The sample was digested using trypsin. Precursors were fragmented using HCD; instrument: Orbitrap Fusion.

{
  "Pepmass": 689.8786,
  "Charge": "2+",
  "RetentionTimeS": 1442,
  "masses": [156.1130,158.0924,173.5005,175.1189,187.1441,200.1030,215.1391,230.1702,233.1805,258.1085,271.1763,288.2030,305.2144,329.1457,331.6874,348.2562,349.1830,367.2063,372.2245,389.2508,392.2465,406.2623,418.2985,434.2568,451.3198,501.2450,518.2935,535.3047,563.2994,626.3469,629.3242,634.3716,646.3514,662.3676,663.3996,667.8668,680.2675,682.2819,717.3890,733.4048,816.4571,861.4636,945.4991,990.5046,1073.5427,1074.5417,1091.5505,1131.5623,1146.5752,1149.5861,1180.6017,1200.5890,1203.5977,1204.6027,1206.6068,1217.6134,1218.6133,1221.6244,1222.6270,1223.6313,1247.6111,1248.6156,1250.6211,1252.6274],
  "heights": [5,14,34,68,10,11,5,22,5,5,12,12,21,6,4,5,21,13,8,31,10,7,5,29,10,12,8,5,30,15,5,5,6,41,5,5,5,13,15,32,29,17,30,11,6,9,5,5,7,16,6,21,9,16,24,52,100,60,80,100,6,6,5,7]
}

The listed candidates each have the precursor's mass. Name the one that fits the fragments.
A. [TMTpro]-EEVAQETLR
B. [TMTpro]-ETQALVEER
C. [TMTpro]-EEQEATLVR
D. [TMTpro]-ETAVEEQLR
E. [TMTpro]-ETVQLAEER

A: [TMTpro]-EEVAQETLR.

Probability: 0.99
Fragment ions:
175.12,y1
288.20,y2
389.25,y3
518.29,y4
646.35,y5
717.39,y6
816.46,y7
945.50,y8
434.26,b1
563.30,b2
662.37,b3
733.40,b4
861.46,b5
990.50,b6
1091.55,b7
158.09,y1-NH3
271.18,y2-NH3
372.22,y3-NH3
629.32,y5-NH3
1073.54,b7-H2O
406.26,a1
535.30,a2
634.37,a3
329.15,internal AQE
305.21,cleaved tag